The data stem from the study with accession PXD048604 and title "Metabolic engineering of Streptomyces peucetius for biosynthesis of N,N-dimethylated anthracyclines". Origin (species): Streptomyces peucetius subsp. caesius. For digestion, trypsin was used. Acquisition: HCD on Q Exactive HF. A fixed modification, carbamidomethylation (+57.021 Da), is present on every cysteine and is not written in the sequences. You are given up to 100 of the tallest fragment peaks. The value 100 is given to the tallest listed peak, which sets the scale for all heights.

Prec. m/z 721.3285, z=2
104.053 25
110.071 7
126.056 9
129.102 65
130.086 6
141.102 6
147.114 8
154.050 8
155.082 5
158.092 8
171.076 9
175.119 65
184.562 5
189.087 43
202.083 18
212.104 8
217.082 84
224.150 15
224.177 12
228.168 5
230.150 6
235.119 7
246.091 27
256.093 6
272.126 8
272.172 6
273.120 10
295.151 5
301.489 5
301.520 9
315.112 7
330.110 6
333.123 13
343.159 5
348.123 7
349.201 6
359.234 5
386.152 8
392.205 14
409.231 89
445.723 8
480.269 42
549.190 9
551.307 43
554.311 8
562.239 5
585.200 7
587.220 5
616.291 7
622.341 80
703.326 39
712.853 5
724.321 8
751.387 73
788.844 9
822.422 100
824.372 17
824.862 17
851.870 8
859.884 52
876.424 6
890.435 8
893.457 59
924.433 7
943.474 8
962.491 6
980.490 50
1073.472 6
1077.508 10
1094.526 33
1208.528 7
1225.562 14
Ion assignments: y1 at 175.119 | y3 at 409.231 | y4 at 480.269 | y5 at 551.307 | y6 at 622.341 | y7 at 751.387 | y8 at 822.422 | y9 at 893.457 | y10 at 980.490 | y11 at 1094.526 | y12 at 1225.562 | b2 at 217.082 | b3 at 348.123 | b5 at 549.190 | y1-NH3 at 158.092 | y2-NH3 at 295.151 | y3-NH3 at 392.205 | y9-NH3 at 876.424 | y10-H2O at 962.491 | y11-NH3 at 1077.508 | b3-H2O at 330.110 | a2 at 189.087 | internal NS at 202.083 | internal PH at 235.119 | internal MN at 246.091 | internal AAE at 272.126 | internal NSA at 273.120 | internal MNS-H2O at 315.112 | internal MNS at 333.123 | internal AAEA at 343.159 | imm. M at 104.053 | imm. H at 110.071
Candidate: SEMNSAAEAAAPHR, firm, 99%
Modifications: none; Molecular formula: C57H92N20O22S; Calculated mass: 1440.6416 Da; Mass error: +0.6 ppm; Intensity explained: 69%; Organism: Streptomyces peucetius; Measured neutral mass: 1440.642 Da; Residues the ladder does not order: S1-E2, P12-H13